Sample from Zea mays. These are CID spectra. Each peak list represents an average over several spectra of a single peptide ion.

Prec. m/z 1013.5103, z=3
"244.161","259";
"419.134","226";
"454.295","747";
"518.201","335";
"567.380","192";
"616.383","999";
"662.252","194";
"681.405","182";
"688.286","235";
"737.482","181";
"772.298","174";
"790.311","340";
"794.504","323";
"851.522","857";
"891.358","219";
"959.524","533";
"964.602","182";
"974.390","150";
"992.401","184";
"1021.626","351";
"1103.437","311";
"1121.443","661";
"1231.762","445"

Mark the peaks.
244.16 -> y2+; 419.13 -> b4+; 454.30 -> y4+; 518.20 -> b5+; 567.38 -> y5+; 616.38 -> y13++; 662.25 -> b7+; 737.48 -> y7+; 772.30 -> b8-H2O+; 790.31 -> b8+; 794.50 -> y8+; 851.52 -> y9+; 891.36 -> b9+; 959.52 -> y21++; 964.60 -> y10+; 974.39 -> b10-H2O+; 992.40 -> b10+; 1021.63 -> y11+; 1103.44 -> b11-H2O+; 1121.44 -> b11+; 1231.76 -> y13+

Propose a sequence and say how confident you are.
SSDEVGSQTTEPSASGSAEPLGLGGGLIPIPK
Match probability: 0.99
Runners-up: none found

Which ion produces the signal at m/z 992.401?
Identity of m/z 992.401: b10+ - the first 10 residues (SSDEVGSQTT), charge 1+.

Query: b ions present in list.
b4, b5, b7, b8, b9, b10 and b11.

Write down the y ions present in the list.
y2, y4, y5, y7, y8, y9, y10, y11, y13 and y21.

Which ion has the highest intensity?
The m/z 616.383 peak is y13++, meaning the last 13 residues (PLGLGGGLIPIPK), charge 2+.